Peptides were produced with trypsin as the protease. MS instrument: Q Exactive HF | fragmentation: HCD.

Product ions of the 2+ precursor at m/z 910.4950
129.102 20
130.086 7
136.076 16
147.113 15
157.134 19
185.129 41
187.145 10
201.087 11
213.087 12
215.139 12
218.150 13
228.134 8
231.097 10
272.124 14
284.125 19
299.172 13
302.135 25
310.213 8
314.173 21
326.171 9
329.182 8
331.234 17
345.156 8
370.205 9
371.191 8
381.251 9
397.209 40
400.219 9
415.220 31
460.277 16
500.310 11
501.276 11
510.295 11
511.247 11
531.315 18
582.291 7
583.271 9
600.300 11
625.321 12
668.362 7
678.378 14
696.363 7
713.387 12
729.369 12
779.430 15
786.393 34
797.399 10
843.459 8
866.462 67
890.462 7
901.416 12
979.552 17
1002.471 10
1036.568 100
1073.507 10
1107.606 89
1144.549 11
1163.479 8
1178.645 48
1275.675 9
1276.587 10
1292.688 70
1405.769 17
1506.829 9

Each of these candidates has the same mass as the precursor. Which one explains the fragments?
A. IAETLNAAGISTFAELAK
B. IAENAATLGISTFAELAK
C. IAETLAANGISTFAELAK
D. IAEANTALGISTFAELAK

IAETLNAAGISTFAELAK, candidate A. In terms of matched b and y ions, the counts are 19 for A, 13 for B, 16 for C and 14 for D.

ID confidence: 99%
Ions assigned: 147.113 (y1); 218.150 (y2); 331.234 (y3); 460.277 (y4); 531.315 (y5); 678.378 (y6); 779.430 (y7); 866.462 (y8); 979.552 (y9); 1036.568 (y10); 1107.606 (y11); 1178.645 (y12); 1292.688 (y13); 1405.769 (y14); 1506.829 (y15); 185.129 (b2); 314.173 (b3); 415.220 (b4); 713.387 (b7); 129.102 (y1-H2O); 130.086 (y1-NH3); 397.209 (b4-H2O); 510.295 (b5-H2O); 625.321 (b6-NH3); 696.363 (b7-NH3); 157.134 (a2); 187.145 (int TL-CO); 201.087 (int AE); 213.087 (int ET-H2O); 215.139 (int TL); 228.134 (int LN); 231.097 (int ET); 284.125 (int AET-H2O); 299.172 (int LNA); 302.135 (int AET); 329.182 (int TLN); 400.219 (int TLNA)
Probable co-eluting peptide: NMVTGAAQM[Oxidation]DGAILVVAATDGPMPQTR, charge 3, m/z 911.11; its peaks: 501.276 (y4); 729.369 (y6); 786.393 (y7); 901.416 (y8); 1002.471 (y9); 1073.507 (y10); 1144.549 (y11); 1163.479 (b12)